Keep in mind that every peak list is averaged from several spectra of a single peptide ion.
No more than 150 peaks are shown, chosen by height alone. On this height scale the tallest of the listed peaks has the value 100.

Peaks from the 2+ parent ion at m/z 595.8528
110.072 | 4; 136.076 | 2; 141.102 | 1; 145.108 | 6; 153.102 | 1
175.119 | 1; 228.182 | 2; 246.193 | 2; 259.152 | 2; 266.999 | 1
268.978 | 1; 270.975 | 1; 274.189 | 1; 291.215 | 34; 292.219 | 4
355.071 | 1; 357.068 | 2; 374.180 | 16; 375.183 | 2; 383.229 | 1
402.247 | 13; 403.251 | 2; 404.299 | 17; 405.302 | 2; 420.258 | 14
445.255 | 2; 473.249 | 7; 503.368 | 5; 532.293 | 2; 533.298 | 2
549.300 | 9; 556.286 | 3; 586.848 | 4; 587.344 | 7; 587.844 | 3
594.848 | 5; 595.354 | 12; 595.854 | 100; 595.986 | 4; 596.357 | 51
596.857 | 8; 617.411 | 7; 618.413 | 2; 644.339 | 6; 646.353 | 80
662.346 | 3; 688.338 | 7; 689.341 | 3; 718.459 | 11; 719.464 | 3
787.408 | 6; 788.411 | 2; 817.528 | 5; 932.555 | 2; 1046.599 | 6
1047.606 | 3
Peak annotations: 291.215 (y(1)); 404.299 (y(2)); 503.368 (y(3)); 617.411 (y(4)); 718.459 (y(5)); 817.528 (y(6)); 932.555 (y(7)); 259.152 (b(1)); 374.180 (b(2)); 473.249 (b(3)); 688.338 (b(5)); 787.408 (b(6)); 274.189 (y(1)-17); 556.286 (b(4)-18); 445.255 (a(3)); 586.848 (prec-18(2+)); 587.344 (prec-17(2+)); 595.854 (prec(2+)); 145.108 (whole tag); 292.219 (y(1)+i); 375.183 (b(2)+i); 405.302 (y(2)+i); 587.844 (prec-17(2+)+i); 596.357 (prec(2+)+i); 596.857 (prec(2+)+2i); 618.413 (y(4)+i); 689.341 (b(5)+i); 719.464 (y(5)+i); 788.411 (b(6)+i)
Best hit: [+144.1021]-NDVTNVLK[+144.1021] (prob. 0.99)
Monoisotopic mass: 1189.6910 Da; Intensity explained: 64%; Cleavages seen: 7 of 7; Order not shown by the fragments: none

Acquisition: In terms of species, the sample is from Plasmodium falciparum. Ion dissociation was performed by HCD.